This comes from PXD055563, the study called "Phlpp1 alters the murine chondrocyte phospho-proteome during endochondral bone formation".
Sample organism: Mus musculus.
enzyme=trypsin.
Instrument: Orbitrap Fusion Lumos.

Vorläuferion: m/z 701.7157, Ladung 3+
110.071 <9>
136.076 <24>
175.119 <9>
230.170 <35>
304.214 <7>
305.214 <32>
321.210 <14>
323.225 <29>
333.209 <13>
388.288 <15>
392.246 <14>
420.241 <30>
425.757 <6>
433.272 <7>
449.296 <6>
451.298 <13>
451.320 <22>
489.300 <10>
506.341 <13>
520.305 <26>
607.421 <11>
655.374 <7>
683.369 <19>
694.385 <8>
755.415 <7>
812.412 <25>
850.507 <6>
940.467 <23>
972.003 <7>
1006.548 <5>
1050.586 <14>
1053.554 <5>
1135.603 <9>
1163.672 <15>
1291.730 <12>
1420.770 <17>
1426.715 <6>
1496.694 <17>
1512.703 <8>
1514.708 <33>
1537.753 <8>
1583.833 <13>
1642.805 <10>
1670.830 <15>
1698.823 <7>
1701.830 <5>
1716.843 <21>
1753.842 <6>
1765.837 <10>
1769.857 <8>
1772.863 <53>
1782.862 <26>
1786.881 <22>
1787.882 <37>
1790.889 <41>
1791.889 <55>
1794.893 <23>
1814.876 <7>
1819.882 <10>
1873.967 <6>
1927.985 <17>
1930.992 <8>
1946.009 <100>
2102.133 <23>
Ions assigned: 136.076 [Y immonium] | 304.214 [y2^2+] | 305.214 [whole tag] | 392.246 [b1] | 425.757 [y4^2+] | 451.320 [y1] | 520.305 [b2] | 607.421 [y2] | 655.374 [a3] | 683.369 [b3] | 812.412 [b4] | 850.507 [y4] | 940.467 [b5] | 1050.586 [y6] | 1053.554 [b6] | 1163.672 [y7] | 1291.730 [y8] | 1420.770 [y9] | 1583.833 [y10]
Rank 1: [TMTpro]-SQYEQLAEQN[Deamidated]RK[TMTpro]
ID confidence: 95%
PTMs: a TMTpro tag on the N-terminus, deamidation on N10 and a TMTpro tag on K12
Molecular formula: C78[13C]14H149N21[15N]4O30
Calculated monoisotopic mass: 2102.1253 Da
Error: -0.0 ppm
Bonds covered: 9 of 11
From protein: Keratin, type I cytoskeletal 10 (KRT10, P13645)
Position in protein: 323-334
Measured neutral mass: 2102.125 Da